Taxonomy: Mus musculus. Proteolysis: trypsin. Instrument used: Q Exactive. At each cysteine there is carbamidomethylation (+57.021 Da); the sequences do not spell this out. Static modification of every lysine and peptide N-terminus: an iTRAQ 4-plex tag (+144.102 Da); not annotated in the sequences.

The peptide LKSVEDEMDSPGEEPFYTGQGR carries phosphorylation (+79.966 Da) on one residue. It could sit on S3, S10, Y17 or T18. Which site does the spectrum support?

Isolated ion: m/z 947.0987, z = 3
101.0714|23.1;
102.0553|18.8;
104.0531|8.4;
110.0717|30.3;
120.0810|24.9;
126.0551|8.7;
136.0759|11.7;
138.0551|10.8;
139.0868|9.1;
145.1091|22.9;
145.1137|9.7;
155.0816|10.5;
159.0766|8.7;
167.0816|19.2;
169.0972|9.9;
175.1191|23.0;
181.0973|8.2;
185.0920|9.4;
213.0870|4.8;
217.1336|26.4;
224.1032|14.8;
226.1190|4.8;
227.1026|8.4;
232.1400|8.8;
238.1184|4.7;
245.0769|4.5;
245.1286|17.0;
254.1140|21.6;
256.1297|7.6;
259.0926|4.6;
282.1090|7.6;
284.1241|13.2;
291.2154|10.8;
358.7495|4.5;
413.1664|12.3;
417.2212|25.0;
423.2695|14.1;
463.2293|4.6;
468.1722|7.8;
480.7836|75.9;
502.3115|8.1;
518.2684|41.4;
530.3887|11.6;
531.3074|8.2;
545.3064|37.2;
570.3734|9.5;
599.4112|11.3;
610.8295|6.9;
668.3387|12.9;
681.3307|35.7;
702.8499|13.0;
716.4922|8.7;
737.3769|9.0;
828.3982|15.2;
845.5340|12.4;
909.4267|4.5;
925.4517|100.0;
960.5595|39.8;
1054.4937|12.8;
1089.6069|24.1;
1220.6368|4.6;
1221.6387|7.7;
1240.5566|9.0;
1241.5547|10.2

With the modification on S10 there is a fit to b6++ at 480.7836, b7++ at 545.3064 and b6 at 960.5595; with it on S3 there is not. Take y6 at 681.3307, y7 at 828.3982 and y8 at 925.4517: this evidence fits S10 and not Y17. S10 fits y5 at 518.2684, y6 at 681.3307 and y8 at 925.4517; the alternative, T18, fails to. The site is S10, that is, LKSVEDEMDS(ph)PGEEPFYTGQGR.

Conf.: confident, 99%
Fragment matches: 925.4517 y8; 480.7836 b6++; 518.2684 y5; 960.5595 b6; 545.3064 b7++; 681.3307 y6; 217.1336 int(PF-CO); 417.2212 y4; 120.0810 F immonium; 1089.6069 b7; 101.0714 Q immonium; 175.1191 y1; 145.1091 tag ion; 102.0553 E immonium; 245.1286 int(PF); 828.3982 y7; 423.2695 b5++; 284.1241 int(PGE); 702.8499 b10-H3PO4++; 668.3387 b9++; 1054.4937 y9; 845.5340 b5; 413.1664 int(PGEE); 136.0759 Y immonium; 530.3887 b2; 599.4112 b3-H2O; 155.0816 int(PG); 1241.5547 y11 isotope; 1240.5566 y11; 232.1400 y2; 159.0766 int(TG); 716.4922 b4; 104.0531 M immonium; 227.1026 int(EP); 610.8295 b8++; 1220.6368 b8; 259.0926 int(EE); 463.2293 y8++; 358.7495 b4++; 245.0769 int(ED)